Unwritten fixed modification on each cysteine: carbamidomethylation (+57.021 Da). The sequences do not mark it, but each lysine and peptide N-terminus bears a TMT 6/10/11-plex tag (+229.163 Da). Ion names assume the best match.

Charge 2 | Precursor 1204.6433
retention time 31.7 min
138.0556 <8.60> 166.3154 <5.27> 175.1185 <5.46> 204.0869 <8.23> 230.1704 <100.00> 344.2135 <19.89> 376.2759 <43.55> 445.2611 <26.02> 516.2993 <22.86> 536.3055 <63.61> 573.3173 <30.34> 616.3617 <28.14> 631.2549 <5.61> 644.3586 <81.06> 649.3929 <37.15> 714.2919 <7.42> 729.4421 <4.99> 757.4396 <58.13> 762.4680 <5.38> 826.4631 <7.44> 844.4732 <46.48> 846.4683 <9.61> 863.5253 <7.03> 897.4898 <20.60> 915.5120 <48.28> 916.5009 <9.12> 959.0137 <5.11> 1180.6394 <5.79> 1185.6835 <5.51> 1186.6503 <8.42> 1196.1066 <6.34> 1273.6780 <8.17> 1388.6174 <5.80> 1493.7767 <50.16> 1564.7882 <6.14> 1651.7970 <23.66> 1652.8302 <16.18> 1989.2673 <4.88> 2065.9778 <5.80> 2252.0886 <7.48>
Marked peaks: 230.1704 whole tag; 644.3586 b5; 536.3055 y2; 757.4396 b6; 1493.7767 y11; 915.5120 b8; 844.4732 b7; 376.2759 y1; 649.3929 y3; 573.3173 b4; 616.3617 a5; 445.2611 b2; 516.2993 b3; 897.4898 b8-H2O; 344.2135 b1; 826.4631 b7-H2O; 863.5253 y5; 1564.7882 y12; 1180.6394 y8; 631.2549 int PSESTE; 762.4680 y4; 729.4421 a6
Best hit: NTAGAISAPSESTETIICK
Probability: 99%
Elemental formula: C96[13C]8H176N24[15N]2O36S
Calculated mass: 2407.2670 Da
Precursor error: +2.1 ppm
Explained intensity: 83%
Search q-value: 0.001
Protein's organism: Homo sapiens
Residues the ladder does not order: P9-E11, S12-E14

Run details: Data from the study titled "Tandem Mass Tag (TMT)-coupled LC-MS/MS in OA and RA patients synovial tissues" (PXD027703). The sample under study is from Homo sapiens. Conditions of this sample: run type: fraction series; material: synovial tissue; mixed groups: rheumatoid arthritis pools and osteoarthritis pools; extract: high pH reversed-phase peptide fraction. The peptides result from digestion with trypsin. The measurements used Q Exactive as the mass spectrometer and HCD for fragmentation.